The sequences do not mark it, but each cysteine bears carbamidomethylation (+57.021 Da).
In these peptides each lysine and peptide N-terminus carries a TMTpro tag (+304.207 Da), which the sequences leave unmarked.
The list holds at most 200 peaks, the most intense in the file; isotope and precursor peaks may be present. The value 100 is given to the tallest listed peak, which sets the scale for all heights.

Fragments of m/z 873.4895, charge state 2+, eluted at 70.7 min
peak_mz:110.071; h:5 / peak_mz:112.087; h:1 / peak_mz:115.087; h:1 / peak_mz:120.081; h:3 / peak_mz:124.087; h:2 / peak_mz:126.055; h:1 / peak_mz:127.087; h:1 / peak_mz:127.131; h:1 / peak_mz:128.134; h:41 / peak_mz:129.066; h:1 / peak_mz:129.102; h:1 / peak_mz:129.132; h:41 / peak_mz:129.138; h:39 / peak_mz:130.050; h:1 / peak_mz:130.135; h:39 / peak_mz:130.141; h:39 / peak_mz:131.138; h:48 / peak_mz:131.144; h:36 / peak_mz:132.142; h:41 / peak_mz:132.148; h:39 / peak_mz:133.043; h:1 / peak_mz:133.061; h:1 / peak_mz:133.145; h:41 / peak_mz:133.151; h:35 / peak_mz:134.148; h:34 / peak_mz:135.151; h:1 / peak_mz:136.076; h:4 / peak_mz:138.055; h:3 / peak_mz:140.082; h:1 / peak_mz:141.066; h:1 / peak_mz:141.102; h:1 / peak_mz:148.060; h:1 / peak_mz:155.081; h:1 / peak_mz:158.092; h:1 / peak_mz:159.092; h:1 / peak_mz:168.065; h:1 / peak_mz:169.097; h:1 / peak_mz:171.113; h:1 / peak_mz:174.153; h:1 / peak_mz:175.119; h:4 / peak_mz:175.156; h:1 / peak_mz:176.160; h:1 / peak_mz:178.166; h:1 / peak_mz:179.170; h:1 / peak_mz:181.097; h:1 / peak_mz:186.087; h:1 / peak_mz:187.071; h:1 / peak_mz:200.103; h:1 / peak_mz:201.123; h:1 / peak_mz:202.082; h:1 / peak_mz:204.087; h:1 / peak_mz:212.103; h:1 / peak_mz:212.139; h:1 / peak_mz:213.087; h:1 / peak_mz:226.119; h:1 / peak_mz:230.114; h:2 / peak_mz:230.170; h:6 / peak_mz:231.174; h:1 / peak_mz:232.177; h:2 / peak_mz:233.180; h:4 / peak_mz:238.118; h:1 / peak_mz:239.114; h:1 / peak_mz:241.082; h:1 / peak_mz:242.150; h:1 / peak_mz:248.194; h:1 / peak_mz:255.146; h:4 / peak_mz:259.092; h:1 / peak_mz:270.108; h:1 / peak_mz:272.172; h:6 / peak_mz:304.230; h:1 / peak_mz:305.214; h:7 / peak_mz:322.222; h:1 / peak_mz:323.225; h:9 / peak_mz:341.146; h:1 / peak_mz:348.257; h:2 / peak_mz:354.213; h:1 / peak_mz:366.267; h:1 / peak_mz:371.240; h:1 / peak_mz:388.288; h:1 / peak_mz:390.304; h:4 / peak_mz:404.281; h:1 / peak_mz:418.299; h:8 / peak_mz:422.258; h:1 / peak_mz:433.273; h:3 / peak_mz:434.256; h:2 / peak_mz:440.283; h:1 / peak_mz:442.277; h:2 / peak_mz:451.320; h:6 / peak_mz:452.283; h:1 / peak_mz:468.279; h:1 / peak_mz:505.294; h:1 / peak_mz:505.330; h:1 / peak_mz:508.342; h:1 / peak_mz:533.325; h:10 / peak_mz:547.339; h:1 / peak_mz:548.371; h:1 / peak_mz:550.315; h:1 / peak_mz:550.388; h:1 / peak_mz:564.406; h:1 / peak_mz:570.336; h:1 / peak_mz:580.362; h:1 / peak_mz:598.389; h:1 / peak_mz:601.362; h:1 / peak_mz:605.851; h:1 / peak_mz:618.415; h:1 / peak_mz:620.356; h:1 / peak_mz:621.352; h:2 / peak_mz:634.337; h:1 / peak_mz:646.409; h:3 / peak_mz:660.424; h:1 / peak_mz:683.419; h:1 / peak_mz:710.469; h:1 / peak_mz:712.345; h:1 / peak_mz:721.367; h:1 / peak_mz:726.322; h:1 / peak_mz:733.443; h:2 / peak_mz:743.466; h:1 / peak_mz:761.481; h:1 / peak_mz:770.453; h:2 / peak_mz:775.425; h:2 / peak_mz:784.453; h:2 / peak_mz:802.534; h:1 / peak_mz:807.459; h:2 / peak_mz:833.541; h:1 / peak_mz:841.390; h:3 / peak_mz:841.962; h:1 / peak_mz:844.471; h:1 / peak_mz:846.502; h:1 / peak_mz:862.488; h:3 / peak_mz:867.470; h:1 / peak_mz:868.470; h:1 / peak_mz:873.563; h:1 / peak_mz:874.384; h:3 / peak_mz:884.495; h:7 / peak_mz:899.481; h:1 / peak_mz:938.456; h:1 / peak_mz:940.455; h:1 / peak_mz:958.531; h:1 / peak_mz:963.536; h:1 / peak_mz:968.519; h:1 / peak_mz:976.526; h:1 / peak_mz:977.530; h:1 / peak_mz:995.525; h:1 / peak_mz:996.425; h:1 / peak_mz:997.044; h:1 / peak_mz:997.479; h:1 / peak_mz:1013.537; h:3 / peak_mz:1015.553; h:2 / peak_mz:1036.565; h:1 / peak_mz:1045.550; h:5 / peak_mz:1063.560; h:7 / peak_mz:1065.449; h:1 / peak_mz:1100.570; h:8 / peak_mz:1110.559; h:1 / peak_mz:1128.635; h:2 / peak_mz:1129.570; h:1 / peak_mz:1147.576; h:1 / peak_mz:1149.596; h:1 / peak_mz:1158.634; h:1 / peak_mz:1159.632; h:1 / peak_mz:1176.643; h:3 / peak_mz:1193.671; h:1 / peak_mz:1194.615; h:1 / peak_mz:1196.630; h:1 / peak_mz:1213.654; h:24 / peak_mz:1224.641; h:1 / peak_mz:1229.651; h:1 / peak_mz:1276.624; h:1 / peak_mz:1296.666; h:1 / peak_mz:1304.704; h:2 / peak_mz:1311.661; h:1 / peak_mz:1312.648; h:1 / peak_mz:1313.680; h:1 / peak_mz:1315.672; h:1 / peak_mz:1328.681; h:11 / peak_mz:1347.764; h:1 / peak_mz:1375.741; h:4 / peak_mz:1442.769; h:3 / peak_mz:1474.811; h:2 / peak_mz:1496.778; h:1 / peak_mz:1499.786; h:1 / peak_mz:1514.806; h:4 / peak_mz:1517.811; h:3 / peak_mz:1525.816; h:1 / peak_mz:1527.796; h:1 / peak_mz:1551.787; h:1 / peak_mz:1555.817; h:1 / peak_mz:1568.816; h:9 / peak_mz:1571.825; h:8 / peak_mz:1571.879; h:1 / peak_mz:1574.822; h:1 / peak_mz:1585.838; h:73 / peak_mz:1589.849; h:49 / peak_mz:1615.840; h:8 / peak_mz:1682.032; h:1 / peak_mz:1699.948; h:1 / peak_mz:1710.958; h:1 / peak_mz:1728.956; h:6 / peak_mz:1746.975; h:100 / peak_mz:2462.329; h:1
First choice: LDLSENSLQAVPR (99%)
PTMs: only the fixed ones
Molecular formula: C69[13C]7H129N19[15N]2O25
Monoisotopic mass: 1744.9644 Da
Intensity explained: 60%
Cleavages seen: 12 of 12
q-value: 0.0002
Measured neutral mass: 1744.964 Da
Order taken from the database: none
Assignments:
112.09 → immonium R-NH3
127.13 → reporter ion
128.13 → reporter ion
129.13 → reporter ion
129.14 → reporter ion
130.14 → reporter ion
130.14 → reporter ion
131.14 → reporter ion
131.14 → reporter ion
132.14 → reporter ion
132.15 → reporter ion
133.15 → reporter ion
133.15 → reporter ion
134.15 → reporter ion
135.15 → reporter ion
158.09 → y(1)-NH3
175.12 → y(1)
255.15 → y(2)-NH3
272.17 → y(2)
305.21 → tag ion
354.21 → y(3)-NH3
371.24 → y(3)
390.30 → a(1)
418.30 → b(1)
442.28 → y(4)
505.33 → a(2)
533.33 → b(2)
570.34 → y(5)
618.42 → a(3)
646.41 → b(3)
683.42 → y(6)
733.44 → b(4)
770.45 → y(7)
844.47 → b(5)-H2O
862.49 → b(5)
867.47 → y(8)-NH3
884.50 → y(8)
976.53 → b(6)
977.53 → b(6) iso1
995.53 → y(9)-H2O
1013.54 → y(9)
1045.55 → b(7)-H2O
1063.56 → b(7)
1100.57 → y(10)
1158.63 → b(8)-H2O
1159.63 → b(8)-H2O iso1
1176.64 → b(8)
1196.63 → y(11)-NH3
1213.65 → y(11)
1304.70 → b(9)
1311.66 → y(12)-NH3
1328.68 → y(12)
1375.74 → b(10)
1474.81 → b(11)

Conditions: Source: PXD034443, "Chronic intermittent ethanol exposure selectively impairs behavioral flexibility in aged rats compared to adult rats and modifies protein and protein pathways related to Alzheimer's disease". Sampled organism(s): Rattus norvegicus. Sample details: material: hippocampus; time: aged (70 weeks old at start); tmt mix: ethanol gavage and water gavage rats; fraction: 24. The proteins underwent trypsin digestion. Measurements were performed with Q Exactive HF as the instrument.